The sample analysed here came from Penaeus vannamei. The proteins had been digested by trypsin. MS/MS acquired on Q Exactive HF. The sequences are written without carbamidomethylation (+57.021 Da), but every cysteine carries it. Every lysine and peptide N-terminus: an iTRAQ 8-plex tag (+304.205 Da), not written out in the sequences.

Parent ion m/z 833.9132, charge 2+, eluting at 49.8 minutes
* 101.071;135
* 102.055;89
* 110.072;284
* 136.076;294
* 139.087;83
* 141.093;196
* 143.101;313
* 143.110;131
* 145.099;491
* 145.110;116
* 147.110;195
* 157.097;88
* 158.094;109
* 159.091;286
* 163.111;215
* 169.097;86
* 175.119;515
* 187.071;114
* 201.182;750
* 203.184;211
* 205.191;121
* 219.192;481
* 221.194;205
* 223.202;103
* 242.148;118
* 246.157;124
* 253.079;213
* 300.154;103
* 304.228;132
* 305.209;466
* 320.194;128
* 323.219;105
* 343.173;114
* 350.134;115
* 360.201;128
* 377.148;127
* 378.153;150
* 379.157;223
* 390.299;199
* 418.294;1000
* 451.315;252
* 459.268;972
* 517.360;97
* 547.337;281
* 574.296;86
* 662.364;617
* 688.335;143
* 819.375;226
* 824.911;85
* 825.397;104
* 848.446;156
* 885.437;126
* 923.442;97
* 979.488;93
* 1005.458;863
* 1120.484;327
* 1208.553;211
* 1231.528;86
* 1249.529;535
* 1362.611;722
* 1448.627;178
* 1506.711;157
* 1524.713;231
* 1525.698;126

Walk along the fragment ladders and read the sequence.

The precursor appears at m/z 833.9132 with charge 2+; its neutral mass is 1665.812 Da.

From a start of water plus a proton (19.018), the y ions read from the C-terminal end:
y1 175.119: +156.101 = R
y2 246.157: +71.038 = A
y3 360.201: +114.044 = N
y4 459.268: +99.067 = V
y5 574.296: +115.028 = D
y6 688.335: +114.039 = N
y7 819.375: +131.040 = M
y8 1005.458: +186.083 = W
y9 1120.484: +115.026 = D
y10 1249.529: +129.045 = E
What remains between the final y ion and the whole peptide (MH+)? 417.29 = L/I with the terminal +304.21

From a start of one proton (1.007), the b ions read from the N-terminal end:
b1 418.294: +417.287 = L/I with the terminal +304.21
b2 547.337: +129.043 = E
b3 662.364: +115.027 = D
b4 848.446: +186.082 = W
b5 979.488: +131.042 = M
b7 1208.553: +229.065 = a gap that may be D + N (this step gives no order)

The peptide matched here is IEDWMNDVNAR; its mass is calculated as 1665.809 Da. The masses do not tell L from I, so that choice is not read from the ladders.

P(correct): 0.99
Assignments: b1 at 418.294, y4 at 459.268, y8 at 1005.458, b3 at 662.364, y10 at 1249.529, y1 at 175.119, y9 at 1120.484, immonium W at 159.091, b2 at 547.337, y7 at 819.375, b7 at 1208.553, a1 at 390.299, b4 at 848.446, y6 at 688.335, y3 at 360.201, y2 at 246.157, y3-17 at 343.173, y1-17 at 158.094, parent-17^2+ at 825.397, b5 at 979.488, immonium E at 102.055, y5 at 574.296, y10-18 at 1231.528, parent-18^2+ at 824.911